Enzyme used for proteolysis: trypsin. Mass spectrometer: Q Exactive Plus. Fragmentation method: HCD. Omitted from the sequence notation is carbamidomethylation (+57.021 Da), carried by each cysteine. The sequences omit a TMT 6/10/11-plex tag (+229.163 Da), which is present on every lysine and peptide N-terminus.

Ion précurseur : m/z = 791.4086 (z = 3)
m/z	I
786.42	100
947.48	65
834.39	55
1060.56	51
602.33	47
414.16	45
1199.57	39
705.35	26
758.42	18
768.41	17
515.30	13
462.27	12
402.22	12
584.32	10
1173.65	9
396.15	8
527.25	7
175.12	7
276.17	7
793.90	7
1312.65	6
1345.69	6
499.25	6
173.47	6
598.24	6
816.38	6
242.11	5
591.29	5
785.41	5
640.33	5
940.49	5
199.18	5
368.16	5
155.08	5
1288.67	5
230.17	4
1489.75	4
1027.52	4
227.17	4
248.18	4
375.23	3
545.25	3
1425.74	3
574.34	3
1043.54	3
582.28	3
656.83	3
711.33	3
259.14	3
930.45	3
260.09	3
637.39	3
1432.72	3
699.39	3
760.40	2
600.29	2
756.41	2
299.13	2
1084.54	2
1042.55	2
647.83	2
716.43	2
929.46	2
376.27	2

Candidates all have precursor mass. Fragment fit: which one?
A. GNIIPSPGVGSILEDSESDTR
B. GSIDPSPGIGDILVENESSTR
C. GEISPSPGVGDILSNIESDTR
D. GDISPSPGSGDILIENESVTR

The answer is D. Matched b and y ions: 2 for A, 9 for B, 3 for C and 26 for D.

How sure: 99%
Fragment matches: y1 = 175.12 | y2 = 276.17 | y3 = 375.23 | y4 = 462.27 | y6 = 705.35 | y7 = 834.39 | y8 = 947.48 | y9 = 1060.56 | y10 = 1173.65 | y11 = 1288.67 | y12 = 1345.69 | y13 = 1432.72 | y14 = 1489.75 | y15++ = 793.90 | y18++ = 929.46 | b2 = 402.22 | b3 = 515.30 | b4 = 602.33 | b5 = 699.39 | b6 = 786.42 | b8 = 940.49 | b9 = 1027.52 | b10 = 1084.54 | b11 = 1199.57 | b12 = 1312.65 | b13 = 1425.74 | y2-NH3 = 259.14 | y7-H2O = 816.38 | y8-NH3 = 930.45 | y9-H2O = 1042.55 | y9-NH3 = 1043.54 | b4-H2O = 584.32 | b6-H2O = 768.41 | a4 = 574.34 | a6 = 758.42 | parent-H2O+++ = 785.41 | int(PG) = 155.08 | int(IL-CO) = 199.18 | int(IL) = 227.17 | int(SPG) = 242.11 | int(SGD) = 260.09 | int(PGSG) = 299.13 | int(PGSGD) = 414.16 | int(PGSGDI) = 527.25 | intact tag = 230.17